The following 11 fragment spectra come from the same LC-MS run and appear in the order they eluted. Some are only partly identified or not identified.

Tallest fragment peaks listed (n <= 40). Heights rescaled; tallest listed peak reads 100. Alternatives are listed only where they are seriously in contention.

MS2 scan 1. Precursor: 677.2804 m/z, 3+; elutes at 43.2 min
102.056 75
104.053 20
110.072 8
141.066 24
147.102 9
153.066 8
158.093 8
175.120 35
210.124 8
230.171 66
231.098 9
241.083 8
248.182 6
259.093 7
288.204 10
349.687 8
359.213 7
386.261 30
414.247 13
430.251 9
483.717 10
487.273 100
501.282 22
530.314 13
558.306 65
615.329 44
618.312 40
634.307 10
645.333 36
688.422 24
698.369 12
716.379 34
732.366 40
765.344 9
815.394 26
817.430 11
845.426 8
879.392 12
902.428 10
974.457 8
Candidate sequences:
- [TMT6plex]-EQMM[Oxidation]NSSM[Oxidation]SSGSGS[Phospho]LR (prob. 90%)
- [TMT6plex]-EQMM[Oxidation]NSSM[Oxidation]SSGS[Phospho]GSLR (prob. 10%)
Localization is not certain.
What each peak is (best match):
imm(E)	102.056
imm(M)	104.053
y1-NH3	158.093
y1	175.120
intact tag	230.171
y2	288.204
b1	359.213
y4-H3PO4	414.247
y10-H3PO4²⁺	483.717
b2	487.273
y5-H3PO4	501.282
y6-H3PO4	558.306
b3	618.312
y7-H3PO4	645.333
y8-H3PO4	732.366
b4	765.344
b5-CH4SO	815.394
b5	879.392
b6-CH4SO	902.428

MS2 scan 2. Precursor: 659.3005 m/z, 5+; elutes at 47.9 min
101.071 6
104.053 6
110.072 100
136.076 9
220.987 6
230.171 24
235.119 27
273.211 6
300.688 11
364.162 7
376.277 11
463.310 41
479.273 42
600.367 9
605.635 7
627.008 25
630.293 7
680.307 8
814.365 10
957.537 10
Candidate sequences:
- [TMT6plex]-DTDSTGS[Phospho]PDRDGM[Oxidation]QPSPHEPPYHSK[TMT6plex] (prob. 15%)
- [TMT6plex]-DTDSTGSPDRDGM[Oxidation]QPS[Phospho]PHEPPYHSK[TMT6plex] (prob. 15%)
- [TMT6plex]-DTDS[Phospho]TGSPDRDGM[Oxidation]QPSPHEPPYHSK[TMT6plex] (prob. 15%)
- [TMT6plex]-DT[Phospho]DSTGSPDRDGM[Oxidation]QPSPHEPPYHSK[TMT6plex] (prob. 10%)
Localization is not certain.
What each peak is (best match):
imm(Q)	101.071
imm(M)	104.053
imm(H)	110.072
imm(Y)	136.076
intact tag	230.171
int. PH	235.119
y3²⁺	300.688
int. PHE	364.162
y1	376.277
y2	463.310
y6²⁺	479.273
y3	600.367
b4-H2O	630.293
y6	957.537

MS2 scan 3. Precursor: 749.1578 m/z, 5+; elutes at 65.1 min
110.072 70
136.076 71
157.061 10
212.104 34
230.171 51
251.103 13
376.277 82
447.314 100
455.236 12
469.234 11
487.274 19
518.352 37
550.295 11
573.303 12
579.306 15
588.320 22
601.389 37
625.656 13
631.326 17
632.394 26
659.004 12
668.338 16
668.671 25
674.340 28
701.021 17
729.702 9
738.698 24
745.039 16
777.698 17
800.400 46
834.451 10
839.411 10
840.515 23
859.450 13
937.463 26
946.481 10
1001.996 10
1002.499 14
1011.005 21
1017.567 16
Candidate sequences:
- [TMT6plex]-QETPDHPK[TMT6plex]EGAS[Phospho]SSEPNVSDYNSDNAAK[TMT6plex] (prob. 75%)
- [TMT6plex]-QETPDHPK[TMT6plex]EGASS[Phospho]SEPNVSDYNSDNAAK[TMT6plex] (prob. 15%)
- [TMT6plex]-QETPDHPK[TMT6plex]EGASSS[Phospho]EPNVSDYNSDNAAK[TMT6plex] (prob. 10%)
Localization is not certain.
What each peak is (best match):
imm(H)	110.072
imm(Y)	136.076
int. PN	212.104
intact tag	230.171
y1	376.277
y2	447.314
b6²⁺	469.234
b2	487.274
y3	518.352
b11³⁺	550.295
b3	588.320
y4	632.394
b5	800.400
y6	834.451
b12-H3PO4²⁺	859.450
b6	937.463
b14-H3PO4²⁺	946.481
b15-H3PO4²⁺	1011.005

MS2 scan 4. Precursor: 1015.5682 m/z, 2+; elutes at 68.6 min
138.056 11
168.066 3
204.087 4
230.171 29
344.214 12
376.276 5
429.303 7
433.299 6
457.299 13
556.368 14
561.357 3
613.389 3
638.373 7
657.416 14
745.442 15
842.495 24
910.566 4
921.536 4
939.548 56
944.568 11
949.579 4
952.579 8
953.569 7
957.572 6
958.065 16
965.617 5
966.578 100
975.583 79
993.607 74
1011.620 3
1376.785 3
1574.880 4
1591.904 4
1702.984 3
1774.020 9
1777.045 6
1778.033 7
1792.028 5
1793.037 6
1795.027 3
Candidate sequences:
- [TMT6plex]-NIVTPRT[Phospho]PPPSQGK[TMT6plex] (prob. 99%)
What each peak is:
intact tag	230.171
b1	344.214
y1	376.276
a2	429.303
y2	433.299
b2	457.299
b3	556.368
y3	561.357
y10-H3PO4²⁺	638.373
b4	657.416
y5	745.442
y6	842.495
b6	910.566
y7-H2O	921.536
y7	939.548
parent-H3PO4²⁺	966.578
b7-H3PO4	993.607
y11-H3PO4	1376.785

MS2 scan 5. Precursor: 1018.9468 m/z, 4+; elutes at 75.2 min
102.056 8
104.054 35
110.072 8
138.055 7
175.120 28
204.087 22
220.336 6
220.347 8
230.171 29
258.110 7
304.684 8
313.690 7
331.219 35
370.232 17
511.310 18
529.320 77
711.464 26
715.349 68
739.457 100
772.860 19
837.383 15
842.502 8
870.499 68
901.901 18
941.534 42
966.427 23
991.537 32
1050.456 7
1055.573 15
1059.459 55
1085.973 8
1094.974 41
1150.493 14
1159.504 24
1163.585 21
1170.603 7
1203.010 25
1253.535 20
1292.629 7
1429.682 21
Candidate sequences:
- [TMT6plex]-TPTPLMANDS[Phospho]TETSEAGEEEEDHEGDSENK[TMT6plex]ER (prob. 60%)
- [TMT6plex]-TPTPLMANDST[Phospho]ETSEAGEEEEDHEGDSENK[TMT6plex]ER (prob. 30%)
- [TMT6plex]-TPTPLMANDSTET[Phospho]SEAGEEEEDHEGDSENK[TMT6plex]ER (prob. 5%)
Localization is not certain.
What each peak is (best match):
imm(E)	102.056
imm(M)	104.054
imm(H)	110.072
y1	175.120
intact tag	230.171
int. EAG	258.110
b1	331.219
b3-H2O	511.310
b3	529.320
a5	711.464
y10²⁺	715.349
b5	739.457
y11²⁺	772.860
y12²⁺	837.383
a6	842.502
b6	870.499
y13²⁺	901.901
b7	941.534
y14²⁺	966.427
y6	991.537
y16-H2O²⁺	1050.456
b8	1055.573
y16²⁺	1059.459
y17-H2O²⁺	1085.973
y17²⁺	1094.974
y18-H2O²⁺	1150.493
y18²⁺	1159.504
y8	1163.585
b9	1170.603
y19²⁺	1203.010
y20²⁺	1253.535
y9	1292.629
y10	1429.682

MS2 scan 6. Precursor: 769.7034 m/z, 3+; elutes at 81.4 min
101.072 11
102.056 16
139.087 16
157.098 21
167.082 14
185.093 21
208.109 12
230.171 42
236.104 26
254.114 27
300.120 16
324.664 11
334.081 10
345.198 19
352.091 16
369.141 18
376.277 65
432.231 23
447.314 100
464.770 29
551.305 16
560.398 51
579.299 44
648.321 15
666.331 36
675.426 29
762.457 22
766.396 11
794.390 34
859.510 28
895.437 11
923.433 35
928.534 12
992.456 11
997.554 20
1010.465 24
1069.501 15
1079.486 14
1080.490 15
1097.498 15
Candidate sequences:
- [TMT6plex]-DSFSQESSPSS[Phospho]PSDLAK[TMT6plex] (prob. 95%)
What each peak is:
imm(Q)	101.072
imm(E)	102.056
int. SP-CO	157.098
int. SP-H2O	167.082
int. SP	185.093
intact tag	230.171
int. PSD	300.120
int. PSS[Phospho]-H2O	334.081
b1	345.198
int. PSS[Phospho]	352.091
y1	376.277
b2	432.231
y2	447.314
y7-H3PO4²⁺	464.770
a3	551.305
y3	560.398
b3	579.299
b4-H2O	648.321
b4	666.331
y4	675.426
y5	762.457
a5	766.396
b5	794.390
y6	859.510
a6	895.437
b6	923.433
y7-H3PO4	928.534
b7-H2O	992.456
b7	1010.465
a8	1069.501
b8-H2O	1079.486
b8-H2O 13C	1080.490
b8	1097.498

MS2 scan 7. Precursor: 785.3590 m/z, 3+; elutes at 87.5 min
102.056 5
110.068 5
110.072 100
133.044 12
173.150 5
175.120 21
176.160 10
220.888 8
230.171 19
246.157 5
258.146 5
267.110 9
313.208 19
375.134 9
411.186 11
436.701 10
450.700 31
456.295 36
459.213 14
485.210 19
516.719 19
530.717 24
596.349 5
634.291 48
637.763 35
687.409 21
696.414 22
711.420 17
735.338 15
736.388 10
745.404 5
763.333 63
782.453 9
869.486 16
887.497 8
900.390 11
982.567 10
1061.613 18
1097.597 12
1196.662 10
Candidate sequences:
- [TMT6plex]-DSSDEHC[Carbamidomethyl]VDISSVGT[Phospho]PLAR (prob. 95%)
What each peak is:
imm(E)	102.056
imm(H)	110.072
imm(C(cam))	133.044
y1	175.120
intact tag	230.171
y2	246.157
int. EH	267.110
int. C[Carbamidomethyl]VD	375.134
b6²⁺	450.700
y4	456.295
b7²⁺	530.717
y6-H3PO4	596.349
b4	634.291
b9²⁺	637.763
a5	735.338
b5	763.333
y8-H3PO4	782.453
y9-H3PO4	869.486
b6	900.390
y10-H3PO4	982.567
y11-H3PO4	1097.597
y12-H3PO4	1196.662

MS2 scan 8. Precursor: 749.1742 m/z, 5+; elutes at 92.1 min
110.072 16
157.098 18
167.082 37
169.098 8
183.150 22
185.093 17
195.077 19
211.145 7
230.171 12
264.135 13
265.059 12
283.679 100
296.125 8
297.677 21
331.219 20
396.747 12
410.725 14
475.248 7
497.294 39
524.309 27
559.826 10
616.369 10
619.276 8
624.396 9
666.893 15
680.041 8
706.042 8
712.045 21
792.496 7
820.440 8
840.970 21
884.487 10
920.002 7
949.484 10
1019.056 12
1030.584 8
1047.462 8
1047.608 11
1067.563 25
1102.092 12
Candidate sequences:
- [TMT6plex]-TPS[Phospho]PPEEPSPLPS[Phospho]PTASPNHTLAPASPAPVRPR (prob. 75%)
- [TMT6plex]-TPS[Phospho]PPEEPS[Phospho]PLPSPTASPNHTLAPASPAPVRPR (prob. 15%)
Localization is not certain.
What each peak is (best match):
imm(H)	110.072
int. PS-CO	157.098
int. PS-H2O	167.082
int. AP	169.098
int. PL-CO	183.150
int. PS	185.093
int. PL	211.145
intact tag	230.171
int. PS[Phospho]	265.059
b1	331.219
y7²⁺	396.747
b3-H3PO4	497.294
y10²⁺	524.309
y11²⁺	559.826
y12²⁺	616.369
y5	624.396
y13²⁺	666.893
b6-H3PO4	820.440
y16²⁺	840.970
y17²⁺	884.487
y18²⁺	920.002
b7-H3PO4	949.484
y20²⁺	1019.056
y10-NH3	1030.584
b7	1047.462
y10	1047.608
y22-H3PO4²⁺	1102.092

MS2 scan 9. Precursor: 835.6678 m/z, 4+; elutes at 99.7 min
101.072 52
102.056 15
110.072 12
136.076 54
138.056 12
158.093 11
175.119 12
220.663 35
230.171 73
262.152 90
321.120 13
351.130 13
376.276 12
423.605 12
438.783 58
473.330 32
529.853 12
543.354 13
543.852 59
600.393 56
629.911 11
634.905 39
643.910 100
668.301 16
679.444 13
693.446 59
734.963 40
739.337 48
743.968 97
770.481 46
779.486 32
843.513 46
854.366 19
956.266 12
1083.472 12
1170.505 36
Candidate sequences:
- [TMT6plex]-TTSK[TMT6plex]PLISVTAQSST[Phospho]ESTQDAYQDSR (prob. 40%)
- [TMT6plex]-TTSK[TMT6plex]PLISVTAQSS[Phospho]TESTQDAYQDSR (prob. 35%)
- [TMT6plex]-TTSK[TMT6plex]PLISVTAQS[Phospho]STESTQDAYQDSR (prob. 20%)
Localization is not certain.
What each peak is (best match):
imm(Q)	101.072
imm(E)	102.056
imm(Y)	136.076
y1-NH3	158.093
y1	175.119
intact tag	230.171
y2	262.152
b4²⁺	438.783
b6²⁺	543.852
b7²⁺	600.393
b8-H2O²⁺	634.905
b8²⁺	643.910
y5	668.301
b9²⁺	693.446
b10-H2O²⁺	734.963
y6	739.337
b10²⁺	743.968
b11-H2O²⁺	770.481
b11²⁺	779.486
b12²⁺	843.513
y7	854.366
y9	1083.472
y10	1170.505

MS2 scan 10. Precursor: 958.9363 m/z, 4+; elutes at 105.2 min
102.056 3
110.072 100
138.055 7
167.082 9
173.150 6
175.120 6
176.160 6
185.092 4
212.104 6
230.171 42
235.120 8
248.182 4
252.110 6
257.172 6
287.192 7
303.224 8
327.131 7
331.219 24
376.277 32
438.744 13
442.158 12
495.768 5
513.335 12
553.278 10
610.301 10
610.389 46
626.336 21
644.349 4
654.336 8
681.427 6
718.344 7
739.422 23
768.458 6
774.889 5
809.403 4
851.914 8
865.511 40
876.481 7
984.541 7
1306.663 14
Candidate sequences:
- [TMT6plex]-TPS[Phospho]ELHNDNFSLSTIAEGS[Phospho]HPNDDPSAPHK[TMT6plex] (prob. 25%)
- [TMT6plex]-TPS[Phospho]ELHNDNFSLS[Phospho]TIAEGSHPNDDPSAPHK[TMT6plex] (prob. 25%)
- [TMT6plex]-TPS[Phospho]ELHNDNFS[Phospho]LSTIAEGSHPNDDPSAPHK[TMT6plex] (prob. 20%)
- [TMT6plex]-TPS[Phospho]ELHNDNFSLST[Phospho]IAEGSHPNDDPSAPHK[TMT6plex] (prob. 15%)
Localization is not certain.
What each peak is (best match):
imm(E)	102.056
imm(H)	110.072
int. PS-H2O	167.082
int. PS	185.092
int. PN	212.104
intact tag	230.171
int. HP	235.120
int. HN	252.110
y2²⁺	257.172
a1	303.224
int. PND	327.131
b1	331.219
y1	376.277
b6-H3PO4²⁺	438.744
int. PNDD	442.158
b7-H3PO4²⁺	495.768
y2	513.335
b8-H3PO4²⁺	553.278
b9-H3PO4²⁺	610.301
y3	610.389
b4-H3PO4	626.336
y4	681.427
b5-H3PO4	739.422
y5	768.458
y6	865.511
b6-H3PO4	876.481
y10	1306.663

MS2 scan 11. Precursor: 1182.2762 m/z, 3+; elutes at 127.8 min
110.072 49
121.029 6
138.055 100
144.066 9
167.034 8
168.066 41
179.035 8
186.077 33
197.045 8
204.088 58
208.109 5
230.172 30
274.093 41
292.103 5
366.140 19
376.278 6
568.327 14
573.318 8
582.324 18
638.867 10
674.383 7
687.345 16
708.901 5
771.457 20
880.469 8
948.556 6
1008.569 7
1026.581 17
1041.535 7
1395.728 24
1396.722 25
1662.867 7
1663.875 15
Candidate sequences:
- [TMT6plex]-LNNLSPASHLASSS[Phospho]PPPGLPSGLPSGLPSGSPSR (prob. 50%)
- [TMT6plex]-LNNLSPASHLAS[Phospho]SSPPPGLPSGLPSGLPSGSPSR (prob. 25%)
- [TMT6plex]-LNNLSPASHLASS[Phospho]SPPPGLPSGLPSGLPSGSPSR (prob. 15%)
Localization is not certain.
What each peak is (best match):
imm(H)	110.072
intact tag	230.172
b9-H2O²⁺	573.318
b9²⁺	582.324
b10²⁺	638.867
b11²⁺	674.383
y7	687.345
b12-H2O²⁺	708.901
b5	771.457
y19²⁺	880.469
b8-H2O	1008.569
b8	1026.581
y11	1041.535
y15	1395.728
y15 13C	1396.722

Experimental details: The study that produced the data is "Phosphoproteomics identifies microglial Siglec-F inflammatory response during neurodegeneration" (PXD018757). The sample under study is from Mus musculus. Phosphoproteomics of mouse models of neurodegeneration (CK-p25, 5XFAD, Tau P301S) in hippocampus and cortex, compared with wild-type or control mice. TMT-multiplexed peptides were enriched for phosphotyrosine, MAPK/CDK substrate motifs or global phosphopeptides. Sample conditions: method: TMT labelled, phosphopeptide enrichment, LC-MS/MS. Proteolysis was carried out with trypsin. Fragment ions were generated by HCD.